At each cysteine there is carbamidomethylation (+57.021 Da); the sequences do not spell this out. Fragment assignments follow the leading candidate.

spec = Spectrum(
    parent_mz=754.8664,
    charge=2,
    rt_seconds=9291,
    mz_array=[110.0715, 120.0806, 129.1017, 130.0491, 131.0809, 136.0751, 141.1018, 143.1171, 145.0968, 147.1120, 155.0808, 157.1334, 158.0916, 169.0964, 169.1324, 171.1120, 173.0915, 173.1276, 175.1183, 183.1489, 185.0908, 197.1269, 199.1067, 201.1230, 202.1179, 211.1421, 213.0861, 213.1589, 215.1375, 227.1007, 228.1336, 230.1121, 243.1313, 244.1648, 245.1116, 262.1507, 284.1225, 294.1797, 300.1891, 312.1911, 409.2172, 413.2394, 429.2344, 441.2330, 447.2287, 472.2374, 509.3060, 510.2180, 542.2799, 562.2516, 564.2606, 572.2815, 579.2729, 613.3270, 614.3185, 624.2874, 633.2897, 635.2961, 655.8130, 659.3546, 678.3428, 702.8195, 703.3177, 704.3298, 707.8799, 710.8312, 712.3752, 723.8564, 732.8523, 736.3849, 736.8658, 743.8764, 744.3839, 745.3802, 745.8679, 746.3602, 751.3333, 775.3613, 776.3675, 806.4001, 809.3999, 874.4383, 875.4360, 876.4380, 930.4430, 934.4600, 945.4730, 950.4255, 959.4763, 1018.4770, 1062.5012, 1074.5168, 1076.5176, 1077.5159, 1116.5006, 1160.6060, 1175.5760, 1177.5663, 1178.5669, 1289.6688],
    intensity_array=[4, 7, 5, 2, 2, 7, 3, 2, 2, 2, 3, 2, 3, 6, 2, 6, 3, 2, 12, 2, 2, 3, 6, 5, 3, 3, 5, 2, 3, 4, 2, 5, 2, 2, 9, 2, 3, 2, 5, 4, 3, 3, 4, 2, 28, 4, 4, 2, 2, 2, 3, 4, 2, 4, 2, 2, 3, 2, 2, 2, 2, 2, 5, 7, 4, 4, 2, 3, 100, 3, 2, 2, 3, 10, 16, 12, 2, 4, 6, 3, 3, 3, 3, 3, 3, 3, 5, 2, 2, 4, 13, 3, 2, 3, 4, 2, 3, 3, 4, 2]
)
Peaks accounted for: y4 at 447.2287 | precursor-H2O++ at 745.8679 | b11 at 1062.5012 | precursor-NH3++ at 746.3602 | y1 at 175.1183 | y7 at 704.3298 | a2 at 171.1120 | b2 at 199.1067 | y10 at 945.4730 | y8 at 775.3613 | b3 at 312.1911 | b5 at 564.2606 | b9 at 876.4380 | y9 iso1 at 875.4360 | y6 at 633.2897 | y9 at 874.4383 | y1-NH3 at 158.0916 | b4 at 413.2394 | b6 at 635.2961 | y5 at 562.2516 | y13++ at 655.8130 | b3-H2O at 294.1797
Sequence: TPLTEAVAAADSQGR, carrying a sodium ion in place of a proton (+21.982 Da) at an undetermined site
Match probability: 0.90
Neutral mass: 1507.718 Da

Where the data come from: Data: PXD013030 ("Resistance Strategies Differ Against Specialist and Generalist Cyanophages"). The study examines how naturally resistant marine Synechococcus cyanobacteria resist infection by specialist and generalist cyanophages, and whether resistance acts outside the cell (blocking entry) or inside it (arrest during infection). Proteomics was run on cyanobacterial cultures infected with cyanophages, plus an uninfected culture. Enzymatic digestion was performed using trypsin. The instrument in this experiment was Q Exactive; ions were fragmented by HCD.